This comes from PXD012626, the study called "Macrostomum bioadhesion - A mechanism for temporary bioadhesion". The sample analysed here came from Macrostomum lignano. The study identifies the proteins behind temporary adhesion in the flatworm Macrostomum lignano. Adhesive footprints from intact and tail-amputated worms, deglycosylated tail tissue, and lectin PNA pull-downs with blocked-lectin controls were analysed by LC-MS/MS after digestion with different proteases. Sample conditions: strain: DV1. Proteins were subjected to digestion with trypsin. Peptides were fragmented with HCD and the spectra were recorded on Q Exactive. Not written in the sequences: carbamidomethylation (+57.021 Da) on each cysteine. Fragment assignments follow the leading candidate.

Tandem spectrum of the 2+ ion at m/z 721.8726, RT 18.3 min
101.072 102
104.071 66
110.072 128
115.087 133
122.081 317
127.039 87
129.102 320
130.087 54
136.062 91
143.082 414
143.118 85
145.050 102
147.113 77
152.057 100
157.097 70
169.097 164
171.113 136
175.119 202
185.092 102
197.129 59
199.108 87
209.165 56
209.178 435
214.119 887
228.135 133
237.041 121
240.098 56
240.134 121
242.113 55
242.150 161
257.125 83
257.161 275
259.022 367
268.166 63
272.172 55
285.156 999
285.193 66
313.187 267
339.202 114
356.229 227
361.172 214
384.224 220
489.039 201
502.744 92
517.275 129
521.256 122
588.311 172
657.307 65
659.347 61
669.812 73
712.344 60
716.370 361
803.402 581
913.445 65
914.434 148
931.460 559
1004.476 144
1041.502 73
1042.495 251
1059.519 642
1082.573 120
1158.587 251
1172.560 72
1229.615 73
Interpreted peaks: 361.172: y_4; 517.275: y_5; 588.311: y_6; 659.347: y_7; 716.370: y_8; 803.402: y_9; 931.460: y_10; 1059.519: y_11; 1158.587: y_12; 1229.615: y_13; 143.082: b_2; 214.119: b_3; 285.156: b_4; 384.224: b_5; 1082.573: b_12; 913.445: y_10-H2O; 914.434: y_10-NH3; 1041.502: y_11-H2O; 1042.495: y_11-NH3; 521.256: y_11-H2O++; 115.087: a_2; 257.161: a_4; 356.229: a_5; 143.118: internal AV-CO; 171.113: internal AV; 199.108: internal PT; 228.135: internal VQ; 242.150: internal AAV; 257.125: internal QQ; 313.187: internal AAAV; 101.072: imm Q
Likeliest peptide: AAAAVQQSGAARPTGS
Posterior probability: 99%
Elemental formula: C58H99N21O22; Precursor mass error: +2.3 ppm; Matched intensity: 66%; Bond coverage: 11 of 15; Protein: Mitochondrial import inner membrane translocase subunit (BOX15_Mlig019112g1, A0A267FYI7); Stretches of unproven order: P13-S16